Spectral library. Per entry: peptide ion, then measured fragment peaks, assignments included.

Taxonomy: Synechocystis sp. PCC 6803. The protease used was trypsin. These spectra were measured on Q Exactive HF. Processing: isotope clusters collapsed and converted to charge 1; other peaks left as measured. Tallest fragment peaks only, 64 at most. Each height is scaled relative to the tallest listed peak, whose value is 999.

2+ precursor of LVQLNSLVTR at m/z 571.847
ion 101.071: 392 <Imm-Q>
ion 105.034: 21
ion 110.071: 34
ion 111.044: 16
ion 113.060: 34
ion 114.609: 15
ion 117.102: 16
ion 123.080: 57
ion 129.102: 39
ion 131.070: 26
ion 133.086: 119
ion 134.993: 61
ion 153.091: 15
ion 155.070: 32
ion 166.965: 21
ion 175.119: 143 <y1>
ion 185.165: 999 <a2>
ion 197.128: 75
ion 213.159: 370 <b2>
ion 214.155: 101 <internal QL-CO>
ion 215.481: 120
ion 215.488: 78
ion 224.139: 18
ion 225.123: 24
ion 228.134: 134 <internal VQ>
ion 242.150: 43 <internal QL>
ion 250.028: 16
ion 276.166: 159 <y2>
ion 315.165: 44 <internal LNS>
ion 320.705: 15
ion 339.166: 42
ion 341.218: 289 <b3>
ion 346.625: 16
ion 375.234: 211 <y3>
ion 408.186: 43
ion 426.197: 29
ion 447.231: 37
ion 453.626: 15
ion 477.946: 15
ion 488.319: 89 <y4>
ion 494.260: 25
ion 521.272: 38
ion 524.655: 16
ion 575.350: 222 <y5>
ion 581.011: 15
ion 609.350: 16
ion 613.320: 19
ion 625.547: 15
ion 667.424: 15
ion 669.467: 40
ion 672.365: 42 <y6-NH3>
ion 689.393: 617 <y6>
ion 740.564: 17
ion 785.449: 28 <y7-NH3>
ion 802.477: 776 <y7>
ion 912.524: 188 <y8-H2O>
ion 913.508: 142 <y8-NH3>
ion 930.484: 16
ion 930.535: 978 <y8>
ion 947.229: 16
ion 956.623: 16
ion 1017.548: 16
ion 1110.319: 17
ion 2057.195: 79
ID confidence: very strong

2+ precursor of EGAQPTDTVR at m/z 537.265
ion 101.071: 114 <Imm-Q>
ion 102.055: 10 <a1>
ion 128.071: 12
ion 129.066: 29 <internal GA>
ion 167.055: 18
ion 169.061: 26 <b2-H2O>
ion 175.119: 48 <y1>
ion 183.076: 12
ion 187.071: 54 <b2>
ion 200.103: 104 <internal AQ>
ion 212.103: 97
ion 214.425: 25
ion 221.961: 10
ion 240.098: 96 <b3-H2O>
ion 257.124: 216 <internal GAQ>
ion 258.108: 38 <b3>
ion 274.187: 14 <y2>
ion 275.135: 37
ion 299.059: 112
ion 340.161: 18
ion 352.121: 11
ion 358.171: 10 <a4>
ion 368.156: 46 <b4-H2O>
ion 375.234: 76 <y3>
ion 386.166: 23 <b4>
ion 416.036: 24
ion 490.261: 45 <y4>
ion 591.309: 58 <y5>
ion 670.351: 31 <y6-H2O>
ion 671.335: 13 <y6-NH3>
ion 688.362: 999 <y6>
ion 798.410: 34 <y7-H2O>
ion 799.393: 70 <y7-NH3>
ion 816.421: 38 <y7>
ion 887.456: 13 <y8>
ID confidence: very strong